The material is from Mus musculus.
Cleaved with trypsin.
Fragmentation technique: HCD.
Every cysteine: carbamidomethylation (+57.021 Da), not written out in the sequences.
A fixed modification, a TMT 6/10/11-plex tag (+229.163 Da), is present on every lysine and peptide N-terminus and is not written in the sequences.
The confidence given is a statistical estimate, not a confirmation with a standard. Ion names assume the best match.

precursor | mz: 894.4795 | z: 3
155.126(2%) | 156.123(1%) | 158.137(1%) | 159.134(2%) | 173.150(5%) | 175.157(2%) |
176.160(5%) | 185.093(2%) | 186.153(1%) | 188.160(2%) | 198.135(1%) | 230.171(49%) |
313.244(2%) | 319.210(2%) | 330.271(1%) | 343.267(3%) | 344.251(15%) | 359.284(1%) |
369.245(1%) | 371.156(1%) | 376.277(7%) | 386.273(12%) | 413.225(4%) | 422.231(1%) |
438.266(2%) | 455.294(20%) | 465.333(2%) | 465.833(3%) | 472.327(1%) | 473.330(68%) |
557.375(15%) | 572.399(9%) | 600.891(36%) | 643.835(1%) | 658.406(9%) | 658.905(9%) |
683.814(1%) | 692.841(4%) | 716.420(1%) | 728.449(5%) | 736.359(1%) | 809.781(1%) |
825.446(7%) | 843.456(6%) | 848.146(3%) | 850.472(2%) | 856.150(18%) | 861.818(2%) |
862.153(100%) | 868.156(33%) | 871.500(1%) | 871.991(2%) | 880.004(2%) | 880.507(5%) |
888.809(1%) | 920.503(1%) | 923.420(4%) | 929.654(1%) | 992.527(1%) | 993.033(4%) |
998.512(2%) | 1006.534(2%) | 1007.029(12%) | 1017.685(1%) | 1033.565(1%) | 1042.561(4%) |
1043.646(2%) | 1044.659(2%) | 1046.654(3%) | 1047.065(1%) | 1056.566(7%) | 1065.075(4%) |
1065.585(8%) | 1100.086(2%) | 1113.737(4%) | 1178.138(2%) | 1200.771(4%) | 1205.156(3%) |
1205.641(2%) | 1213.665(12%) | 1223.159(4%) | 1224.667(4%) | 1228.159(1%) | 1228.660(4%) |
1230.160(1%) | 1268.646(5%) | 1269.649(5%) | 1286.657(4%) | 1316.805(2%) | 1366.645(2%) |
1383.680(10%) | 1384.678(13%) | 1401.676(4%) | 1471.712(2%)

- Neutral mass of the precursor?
  It comes to 2680.417 Da, via (m/z − 1.00728) × 3.

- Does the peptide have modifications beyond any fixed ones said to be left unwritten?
  Yes. To be listed: phosphorylation on S2.

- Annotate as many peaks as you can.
  473.330 -> y2; 230.171 -> whole tag; 600.891 -> y7^2; 455.294 -> b2-H3PO4; 557.375 -> y6^2; 1384.678 -> b11-H3PO4 13C; 386.273 -> b1; 1383.680 -> b11-H3PO4; 572.399 -> y3; 658.406 -> y8^2; 658.905 -> y8^2 13C; 1065.585 -> y16^2 13C; 825.446 -> b6-H3PO4; 1056.566 -> y16-NH3^2; 376.277 -> y1; 1269.649 -> b10-H3PO4 13C; 1268.646 -> b10-H3PO4; 1065.075 -> y16^2; 413.225 -> b6-H3PO4^2; 1113.737 -> y6; 923.420 -> b6; 1200.771 -> y7; 861.818 -> prec-H3PO4^3; 1006.534 -> b15-H3PO4^2; 465.333 -> y4^2; 880.004 -> y12^2; 683.814 -> b10^2; 888.809 -> prec-NH3^3; 929.654 -> y4; 871.500 -> y12-NH3^2; 371.156 -> int(PSAD)

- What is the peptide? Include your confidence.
  RS(+79.97)PSADQSLDDSPSKVPK
How sure: good, 90%
Other contenders: RSPS(+79.97)ADQSLDDSPSKVPK, speculative, 5%

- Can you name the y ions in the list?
  y1, y2, y3, y4, y6, y7, y8, y12 and y16.